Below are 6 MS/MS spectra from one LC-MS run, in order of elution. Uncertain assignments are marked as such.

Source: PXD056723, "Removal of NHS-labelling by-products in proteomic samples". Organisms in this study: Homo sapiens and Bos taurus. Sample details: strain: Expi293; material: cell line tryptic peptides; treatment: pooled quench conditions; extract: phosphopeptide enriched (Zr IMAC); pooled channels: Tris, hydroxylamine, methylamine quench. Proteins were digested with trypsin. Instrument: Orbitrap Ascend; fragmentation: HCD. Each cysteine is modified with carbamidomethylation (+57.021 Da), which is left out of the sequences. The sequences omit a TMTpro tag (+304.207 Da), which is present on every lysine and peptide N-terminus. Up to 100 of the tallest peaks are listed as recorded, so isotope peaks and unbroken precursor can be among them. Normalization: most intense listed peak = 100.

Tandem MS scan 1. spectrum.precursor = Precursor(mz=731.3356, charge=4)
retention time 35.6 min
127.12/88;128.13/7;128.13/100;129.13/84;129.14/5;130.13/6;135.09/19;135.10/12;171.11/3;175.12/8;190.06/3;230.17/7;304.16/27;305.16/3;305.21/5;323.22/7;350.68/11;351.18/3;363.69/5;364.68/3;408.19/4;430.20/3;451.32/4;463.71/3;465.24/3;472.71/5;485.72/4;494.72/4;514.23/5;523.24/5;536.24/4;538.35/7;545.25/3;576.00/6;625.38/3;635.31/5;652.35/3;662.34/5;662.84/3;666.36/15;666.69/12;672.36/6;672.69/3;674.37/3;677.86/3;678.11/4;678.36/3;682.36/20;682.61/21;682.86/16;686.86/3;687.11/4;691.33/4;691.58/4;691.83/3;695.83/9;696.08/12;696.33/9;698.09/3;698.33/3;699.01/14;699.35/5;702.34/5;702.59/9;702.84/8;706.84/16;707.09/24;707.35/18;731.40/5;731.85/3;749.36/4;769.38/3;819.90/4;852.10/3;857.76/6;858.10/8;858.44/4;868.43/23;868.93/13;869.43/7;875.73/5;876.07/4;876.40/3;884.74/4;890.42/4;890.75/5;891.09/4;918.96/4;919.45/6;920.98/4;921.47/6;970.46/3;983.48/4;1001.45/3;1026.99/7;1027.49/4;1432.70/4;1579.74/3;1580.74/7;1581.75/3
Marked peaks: 175.12 [y1 +R], 304.16 [y2 +E], 662.34 [y8(2+)], 769.38 [y10(2+) +VD], 819.90 [y11(2+) +T], 868.43 [y12(2+) +P], 918.96 [y13(2+) +T], 983.48 [y14(2+) +E], 1026.99 [y15(2+) +S], 465.24 [b1 +C], 635.31 [b3-H3PO4], 430.20 [b5-H3PO4(2+)], 494.72 [b6-H3PO4(2+)], 545.25 [b7-H3PO4(2+)], 706.84 [parent-H3PO4(4+)], 305.21 [intact tag], 127.12 [tag reporter], 128.13 [tag reporter], 128.13 [tag reporter], 129.13 [tag reporter], 129.14 [tag reporter], 130.13 [tag reporter], 305.16 [y2 iso1], 662.84 [y8(2+) iso1], 707.09 [parent-H3PO4(4+) iso1], 707.35 [parent-H3PO4(4+) iso2], 868.93 [y12(2+) iso1], 869.43 [y12(2+) iso2], 919.45 [y13(2+) iso1], 1027.49 [y15(2+) iso1]
Peptide matches:
* CT[Phospho]SHSETPTVDDEEKVDER (confidence 0.60)
* CTS[Phospho]HSETPTVDDEEKVDER (confidence 0.35)
Positional isomers that this scan does not fully resolve.

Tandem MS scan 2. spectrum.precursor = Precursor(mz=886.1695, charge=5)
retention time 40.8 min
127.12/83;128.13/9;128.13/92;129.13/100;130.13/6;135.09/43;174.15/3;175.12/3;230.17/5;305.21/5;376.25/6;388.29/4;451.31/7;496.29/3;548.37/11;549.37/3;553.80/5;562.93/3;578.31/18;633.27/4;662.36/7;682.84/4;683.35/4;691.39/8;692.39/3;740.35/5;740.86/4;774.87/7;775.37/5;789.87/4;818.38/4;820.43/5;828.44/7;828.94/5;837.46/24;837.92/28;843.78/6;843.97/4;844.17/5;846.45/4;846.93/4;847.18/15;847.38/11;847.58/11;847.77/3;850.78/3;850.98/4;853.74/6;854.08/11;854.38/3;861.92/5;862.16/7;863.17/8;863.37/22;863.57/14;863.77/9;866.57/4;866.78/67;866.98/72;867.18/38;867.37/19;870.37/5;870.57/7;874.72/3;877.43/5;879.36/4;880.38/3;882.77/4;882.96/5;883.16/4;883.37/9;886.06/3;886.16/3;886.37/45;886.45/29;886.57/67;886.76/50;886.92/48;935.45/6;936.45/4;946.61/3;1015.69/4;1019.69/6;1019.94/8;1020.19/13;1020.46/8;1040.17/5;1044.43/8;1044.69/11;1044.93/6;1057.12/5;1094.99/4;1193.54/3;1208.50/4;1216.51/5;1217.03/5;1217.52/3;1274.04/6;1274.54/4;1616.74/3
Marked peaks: 451.31 [y1 +K], 548.37 [y2 +P], 496.29 [y6(2+)], 553.80 [y7(2+) +D], 682.84 [y9(2+) +EE], 740.35 [y10(2+) +D], 633.27 [y13(3+) +NHS[Phospho]], 376.25 [b1 +A], 578.31 [b3 +SD], 691.39 [b4 +L], 820.43 [b5 +E], 935.45 [b6 +D], 1193.54 [b8 +EE], 789.87 [b12(2+)], 818.38 [b13(2+) +G], 774.87 [y11-H3PO4(2+)], 883.37 [y12-H2O(2+)], 1216.51 [b20-H3PO4(2+)], 866.57 [parent-H3PO4(5+)], 882.77 [parent-NH3(5+)], 886.16 [parent(5+)], 305.21 [intact tag], 127.12 [tag reporter], 128.13 [tag reporter], 128.13 [tag reporter], 129.13 [tag reporter], 130.13 [tag reporter], 549.37 [y2 iso1], 683.35 [y9(2+) iso1], 692.39 [b4 iso1], 740.86 [y10(2+) iso1], 775.37 [y11-H3PO4(2+) iso1], 882.96 [parent-NH3(5+) iso1], 883.16 [parent-NH3(5+) iso2], 936.45 [b6 iso1]
Peptide matches:
* ASDLEDEESAARGPS[Phospho]QEEEDNHS[Phospho]DEEDRASEPK (confidence 0.90)
* ASDLEDEES[Phospho]AARGPSQEEEDNHS[Phospho]DEEDRASEPK (confidence 0.05)
Positional isomers that this scan does not fully resolve.

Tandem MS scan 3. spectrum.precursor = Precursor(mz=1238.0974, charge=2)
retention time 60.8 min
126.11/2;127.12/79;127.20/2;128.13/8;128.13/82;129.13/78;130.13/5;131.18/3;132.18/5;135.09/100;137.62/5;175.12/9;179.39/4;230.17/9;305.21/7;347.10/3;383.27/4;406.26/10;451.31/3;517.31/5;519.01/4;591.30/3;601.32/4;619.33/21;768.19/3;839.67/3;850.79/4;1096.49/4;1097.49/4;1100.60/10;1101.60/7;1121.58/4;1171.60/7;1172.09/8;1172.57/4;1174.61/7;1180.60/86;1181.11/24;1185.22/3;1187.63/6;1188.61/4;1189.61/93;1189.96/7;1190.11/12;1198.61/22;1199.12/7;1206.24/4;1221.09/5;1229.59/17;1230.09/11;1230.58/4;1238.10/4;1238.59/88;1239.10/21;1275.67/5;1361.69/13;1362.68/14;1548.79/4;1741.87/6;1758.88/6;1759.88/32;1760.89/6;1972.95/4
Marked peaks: 175.12 [y1 +R], 517.31 [y4 +TQL], 1100.60 [y10], 1187.63 [y11 +S], 1361.69 [y13 +SS], 1758.88 [y17], 406.26 [b1 +T], 1741.87 [y17-NH3], 619.33 [b4-H3PO4], 1096.49 [b8-H2O], 1229.59 [parent-NH3(2+)], 1238.10 [parent(2+)], 305.21 [intact tag], 127.12 [tag reporter], 128.13 [tag reporter], 128.13 [tag reporter], 129.13 [tag reporter], 130.13 [tag reporter], 1097.49 [b8-H2O iso1], 1101.60 [y10 iso1], 1230.09 [parent-NH3(2+) iso1], 1230.58 [parent-NH3(2+) iso2]
Peptide matches:
* TGSS[Phospho]PNSVSSSPTNSAITQLR (confidence 0.80)
* TGS[Phospho]SPNSVSSSPTNSAITQLR (confidence 0.05)
Positional isomers that this scan does not fully resolve.

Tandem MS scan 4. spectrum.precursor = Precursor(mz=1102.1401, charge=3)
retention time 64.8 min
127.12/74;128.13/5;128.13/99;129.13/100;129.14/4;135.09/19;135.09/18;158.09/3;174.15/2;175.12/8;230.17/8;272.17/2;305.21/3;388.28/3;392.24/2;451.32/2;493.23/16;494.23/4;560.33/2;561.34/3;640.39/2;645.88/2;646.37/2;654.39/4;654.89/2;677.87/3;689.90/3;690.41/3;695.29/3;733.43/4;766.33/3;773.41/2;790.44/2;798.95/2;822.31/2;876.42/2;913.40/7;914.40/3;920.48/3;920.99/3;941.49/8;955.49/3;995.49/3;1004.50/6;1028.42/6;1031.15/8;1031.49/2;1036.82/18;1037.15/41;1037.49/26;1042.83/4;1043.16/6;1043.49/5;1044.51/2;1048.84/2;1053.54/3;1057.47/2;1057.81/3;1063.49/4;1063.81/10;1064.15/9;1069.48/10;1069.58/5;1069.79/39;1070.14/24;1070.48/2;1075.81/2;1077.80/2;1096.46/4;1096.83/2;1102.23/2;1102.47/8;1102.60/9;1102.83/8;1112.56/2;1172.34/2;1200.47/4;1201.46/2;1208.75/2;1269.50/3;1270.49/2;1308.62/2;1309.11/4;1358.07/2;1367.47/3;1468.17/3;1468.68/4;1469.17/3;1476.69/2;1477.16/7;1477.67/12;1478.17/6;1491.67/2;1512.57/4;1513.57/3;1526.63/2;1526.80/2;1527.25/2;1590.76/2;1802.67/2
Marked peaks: 175.12 [y1 +R], 493.23 [y5], 695.29 [y7 +SD], 766.33 [y8 +A], 913.40 [y9 +F], 1028.42 [y10 +D], 1200.47 [y12 +GD], 1367.47 [y13 +S[Phospho]], 392.24 [b1 +S], 158.09 [y1-NH3], 1269.50 [y13-H3PO4], 1512.57 [y16-H3PO4], 822.31 [y17-H3PO4(2+)], 560.33 [b3-H3PO4], 561.34 [b5-H3PO4(2+)], 654.39 [b7-H3PO4(2+)], 689.90 [b8-H3PO4(2+)], 733.43 [b9-H3PO4(2+)], 773.41 [b9-H2O(2+)], 798.95 [b10-H3PO4(2+)], 920.48 [b13-H3PO4(2+)], 1069.48 [parent-H3PO4(3+)], 1096.46 [parent-NH3(3+)], 305.21 [intact tag], 127.12 [tag reporter], 128.13 [tag reporter], 128.13 [tag reporter], 129.13 [tag reporter], 129.14 [tag reporter], 494.23 [y5 iso1], 654.89 [b7-H3PO4(2+) iso1], 690.41 [b8-H3PO4(2+) iso1], 914.40 [y9 iso1], 920.99 [b13-H3PO4(2+) iso1], 1201.46 [y12 iso1], 1270.49 [y13-H3PO4 iso1], 1513.57 [y16-H3PO4 iso1]
Peptide matches:
* SVS[Phospho]KESVASMGADS[Phospho]GDDFASDGSSSR (confidence 0.90)

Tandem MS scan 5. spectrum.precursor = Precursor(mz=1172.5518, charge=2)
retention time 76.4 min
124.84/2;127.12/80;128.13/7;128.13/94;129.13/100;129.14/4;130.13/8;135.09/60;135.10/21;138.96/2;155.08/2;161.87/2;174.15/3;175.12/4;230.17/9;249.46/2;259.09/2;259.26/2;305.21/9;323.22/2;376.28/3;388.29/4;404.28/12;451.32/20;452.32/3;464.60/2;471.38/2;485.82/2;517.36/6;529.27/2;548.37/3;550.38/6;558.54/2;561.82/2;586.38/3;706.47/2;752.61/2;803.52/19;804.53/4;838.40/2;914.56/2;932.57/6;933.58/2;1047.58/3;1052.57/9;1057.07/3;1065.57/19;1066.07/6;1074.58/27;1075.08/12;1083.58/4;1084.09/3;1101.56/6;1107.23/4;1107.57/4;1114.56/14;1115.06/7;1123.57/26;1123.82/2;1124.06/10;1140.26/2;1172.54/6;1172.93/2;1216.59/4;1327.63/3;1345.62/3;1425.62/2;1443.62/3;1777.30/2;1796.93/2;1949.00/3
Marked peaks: 451.32 [y1 +K], 550.38 [y2 +V], 706.47 [y4 +GV], 803.52 [y5 +P], 932.57 [y6 +E], 404.28 [b1 +V], 517.36 [b2 +L], 914.56 [y6-H2O], 586.38 [b3-H3PO4], 1443.62 [b10-H3PO4], 376.28 [a1], 1123.57 [parent-H3PO4(2+)], 305.21 [intact tag], 127.12 [tag reporter], 128.13 [tag reporter], 128.13 [tag reporter], 129.13 [tag reporter], 129.14 [tag reporter], 130.13 [tag reporter], 452.32 [y1 iso1], 804.53 [y5 iso1], 1124.06 [parent-H3PO4(2+) iso1]
Peptide matches:
* VLS[Phospho]S[Phospho]TSEEDEPGVVK (confidence 0.40)
* VLS[Phospho]STS[Phospho]EEDEPGVVK (confidence 0.25)
* VLS[Phospho]ST[Phospho]SEEDEPGVVK (confidence 0.15)
* VLSS[Phospho]TS[Phospho]EEDEPGVVK (confidence 0.10)
Positional isomers that this scan does not fully resolve.

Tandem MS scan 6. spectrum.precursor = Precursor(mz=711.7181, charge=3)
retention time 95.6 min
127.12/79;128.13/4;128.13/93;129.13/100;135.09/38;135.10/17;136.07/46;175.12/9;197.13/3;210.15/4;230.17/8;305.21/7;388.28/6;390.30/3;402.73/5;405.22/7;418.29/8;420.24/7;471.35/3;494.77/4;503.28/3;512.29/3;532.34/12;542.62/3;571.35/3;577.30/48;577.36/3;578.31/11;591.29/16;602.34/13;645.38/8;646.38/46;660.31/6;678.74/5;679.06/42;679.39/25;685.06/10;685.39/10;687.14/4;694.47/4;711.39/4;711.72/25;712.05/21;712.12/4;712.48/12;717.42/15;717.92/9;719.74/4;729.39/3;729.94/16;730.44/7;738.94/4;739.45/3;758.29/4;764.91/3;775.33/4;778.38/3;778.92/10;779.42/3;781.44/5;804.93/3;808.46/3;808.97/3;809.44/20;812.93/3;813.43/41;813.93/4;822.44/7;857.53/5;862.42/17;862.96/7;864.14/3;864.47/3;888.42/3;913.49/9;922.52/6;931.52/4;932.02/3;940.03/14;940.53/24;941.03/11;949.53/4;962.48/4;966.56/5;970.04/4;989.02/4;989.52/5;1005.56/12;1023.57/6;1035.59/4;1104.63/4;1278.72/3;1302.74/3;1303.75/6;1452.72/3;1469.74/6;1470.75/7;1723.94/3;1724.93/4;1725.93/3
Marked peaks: 175.12 [y1 +R], 577.30 [y5], 717.42 [y10(2+)], 420.24 [b1 +D], 778.92 [b8(2+)], 1724.93 [b10 +PA], 862.96 [b10(2+)], 808.46 [y12-H3PO4(2+)], 602.34 [b3-H3PO4], 729.94 [b8-H3PO4(2+)], 679.06 [parent-H3PO4(3+)], 711.72 [parent(3+)], 857.53 [internal-PVLKD], 305.21 [intact tag], 127.12 [tag reporter], 128.13 [tag reporter], 128.13 [tag reporter], 129.13 [tag reporter], 578.31 [y5 iso1], 679.39 [parent-H3PO4(3+) iso1], 712.05 [parent(3+) iso1], 717.92 [y10(2+) iso1], 730.44 [b8-H3PO4(2+) iso1], 779.42 [b8(2+) iso1], 1725.93 [b10 iso1]
Peptide matches:
* DIS[Phospho]PVLKDPASFR (confidence 0.99)